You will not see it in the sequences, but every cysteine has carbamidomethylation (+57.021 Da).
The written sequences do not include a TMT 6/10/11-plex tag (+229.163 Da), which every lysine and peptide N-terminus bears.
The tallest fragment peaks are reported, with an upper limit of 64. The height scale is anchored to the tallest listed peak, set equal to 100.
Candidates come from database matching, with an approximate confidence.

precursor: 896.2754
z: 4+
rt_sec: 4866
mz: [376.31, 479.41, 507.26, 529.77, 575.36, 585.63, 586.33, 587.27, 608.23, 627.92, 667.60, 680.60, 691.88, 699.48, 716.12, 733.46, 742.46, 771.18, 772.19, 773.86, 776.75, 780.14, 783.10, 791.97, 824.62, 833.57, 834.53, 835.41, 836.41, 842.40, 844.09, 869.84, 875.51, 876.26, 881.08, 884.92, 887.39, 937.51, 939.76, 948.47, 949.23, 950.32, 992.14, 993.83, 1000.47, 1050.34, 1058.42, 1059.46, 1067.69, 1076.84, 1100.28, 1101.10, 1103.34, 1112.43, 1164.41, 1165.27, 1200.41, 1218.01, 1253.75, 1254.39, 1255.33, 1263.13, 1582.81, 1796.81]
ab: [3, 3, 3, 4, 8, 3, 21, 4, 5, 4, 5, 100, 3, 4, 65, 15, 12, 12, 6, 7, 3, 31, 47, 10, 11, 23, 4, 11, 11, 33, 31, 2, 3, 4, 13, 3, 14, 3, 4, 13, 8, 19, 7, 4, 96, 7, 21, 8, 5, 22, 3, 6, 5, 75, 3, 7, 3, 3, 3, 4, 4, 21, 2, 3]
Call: IIQTSQGTPVQTVTIVQQAPLGQHQLPIK, 0.99
PTMs: only the fixed ones; Theoretical neutral mass: 3581.0710 Da; Precursor error: +0.4 ppm; Share of listed intensity explained: 71%; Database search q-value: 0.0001; Source protein: Forkhead box protein K2 (Foxk2, Q3UCQ1); Location: 536-564; Organism: Mus musculus
Fragment assignments:
376.31: y1
575.36: y8^2
586.33: y3
587.27: y3+i
680.60: y10^2
699.48: y4
716.12: y11^2
742.46: b12^2
780.14: y12^2
791.97: b13^2
833.57: b14-18^2
842.40: b14^2 or y21^3
844.09: y13^2
948.47: b16^2
950.32: y15^2
1000.47: y16^2 or y26^3
1050.34: y17^2
1058.42: b8
1059.46: b8+i
1067.69: b18-18^2
1076.84: b18^2
1112.43: b19^2
1253.75: y21-18^2
1263.13: y21^2
1582.81: b13
1796.81: b15

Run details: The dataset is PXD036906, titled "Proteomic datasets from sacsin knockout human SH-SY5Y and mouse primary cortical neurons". In terms of species, the sample is from Mus musculus. The digesting enzyme was trypsin. Peptides were fragmented with CID. Fragment m/z values are accurate only to about 0.5.